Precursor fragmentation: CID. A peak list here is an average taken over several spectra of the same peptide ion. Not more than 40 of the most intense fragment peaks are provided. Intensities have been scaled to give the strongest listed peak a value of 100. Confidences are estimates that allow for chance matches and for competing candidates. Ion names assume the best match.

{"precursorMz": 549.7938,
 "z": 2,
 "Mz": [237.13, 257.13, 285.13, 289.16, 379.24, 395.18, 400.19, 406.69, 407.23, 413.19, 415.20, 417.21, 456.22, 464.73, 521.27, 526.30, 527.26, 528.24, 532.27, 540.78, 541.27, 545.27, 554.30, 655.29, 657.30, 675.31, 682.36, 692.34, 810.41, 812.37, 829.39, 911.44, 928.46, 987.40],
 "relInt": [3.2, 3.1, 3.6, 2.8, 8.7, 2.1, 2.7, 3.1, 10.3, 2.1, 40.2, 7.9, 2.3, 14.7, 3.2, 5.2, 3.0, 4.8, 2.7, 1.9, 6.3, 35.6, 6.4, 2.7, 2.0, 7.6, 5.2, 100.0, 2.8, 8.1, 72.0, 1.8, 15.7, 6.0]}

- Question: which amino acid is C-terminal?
  R, arginine.

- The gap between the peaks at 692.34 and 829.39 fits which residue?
  With a residue mass of 137.06, histidine (H) matches the gap of 137.05.

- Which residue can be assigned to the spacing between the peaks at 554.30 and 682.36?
  For a gap of 128.06, the match is glutamine (Q), with residue mass 128.06.

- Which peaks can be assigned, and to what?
  m/z 289.16: y2
m/z 417.21: y3
m/z 545.27: y4
m/z 692.34: y5
m/z 829.39: y6
m/z 415.20: y6++
m/z 928.46: y7
m/z 464.73: y7++
m/z 521.27: y8++
m/z 407.23: b4
m/z 554.30: b5
m/z 682.36: b6
m/z 810.41: b7
m/z 400.19: y3-NH3
m/z 527.26: y4-H2O
m/z 528.24: y4-NH3
m/z 675.31: y5-NH3
m/z 812.37: y6-NH3
m/z 406.69: y6-NH3++
m/z 911.44: y7-NH3
m/z 456.22: y7-NH3++
m/z 379.24: a4
m/z 526.30: a5
m/z 540.78: prec-H2O++
m/z 541.27: prec-NH3++
m/z 237.13: int(VH)
m/z 257.13: int(HF-CO)
m/z 285.13: int(HF)
m/z 413.19: int(HFQ)

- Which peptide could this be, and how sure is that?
  GLVHFQQNR
How sure: 99%

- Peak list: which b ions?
  b4, b5, b6 and b7.